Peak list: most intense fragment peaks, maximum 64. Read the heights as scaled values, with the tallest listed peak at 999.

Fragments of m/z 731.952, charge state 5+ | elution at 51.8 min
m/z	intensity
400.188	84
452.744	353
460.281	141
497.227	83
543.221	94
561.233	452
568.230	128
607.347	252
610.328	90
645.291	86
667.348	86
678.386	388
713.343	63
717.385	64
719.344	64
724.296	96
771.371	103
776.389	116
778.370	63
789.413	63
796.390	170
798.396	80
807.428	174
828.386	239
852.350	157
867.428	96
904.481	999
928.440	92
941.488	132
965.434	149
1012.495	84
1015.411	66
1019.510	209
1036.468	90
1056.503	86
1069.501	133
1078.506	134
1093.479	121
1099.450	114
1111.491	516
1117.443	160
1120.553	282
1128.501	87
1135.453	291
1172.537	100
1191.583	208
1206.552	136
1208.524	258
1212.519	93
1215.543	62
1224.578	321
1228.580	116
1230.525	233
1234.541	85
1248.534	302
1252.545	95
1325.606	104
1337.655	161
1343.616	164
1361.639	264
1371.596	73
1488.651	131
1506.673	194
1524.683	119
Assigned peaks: y(4) at 460.281, y(5) +F at 607.347, y(6) +A at 678.386, y(7) +E at 807.428, y(8) +P at 904.481, y(8) 2+ at 452.744, y(9) +D at 1019.510, y(10) +T at 1120.553, y(11) +A at 1191.583, b(5) at 400.188, b(6) +P at 497.227, b(7) +L at 610.328, b(8) +G at 667.348, b(9) +E at 796.390, b(10) +A at 867.428, b(12) +ED[+23.9581] at 1135.453, b(13) +L at 1248.534, b(14) +L at 1361.639, b(15) +Y at 1524.683, y(7)-H2O at 789.413, b(9)-H2O at 778.370, b(12)-H2O at 1117.443, b(13)-H2O at 1230.525, b(14)-H2O at 1343.616, b(15)-H2O at 1506.673, internal-PGGSFD at 561.233, internal-PEAFAE at 645.291
Peptide matches:
#1 VAGDGPLGEAEDLLYPGGSFDPLGLATDPEAFAELK + an aluminium ion in place of three protons (+23.958 Da) (site open), 0.90
Measured neutral mass: 3654.724 Da

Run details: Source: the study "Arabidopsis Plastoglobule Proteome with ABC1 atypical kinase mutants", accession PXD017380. organism=Arabidopsis thaliana. Sample conditions: strain: Col-0; time: 2.5 weeks growth; medium: soil, 16 hour photoperiod. Peptides were generated by digestion with trypsin. Source instrument: Q Exactive.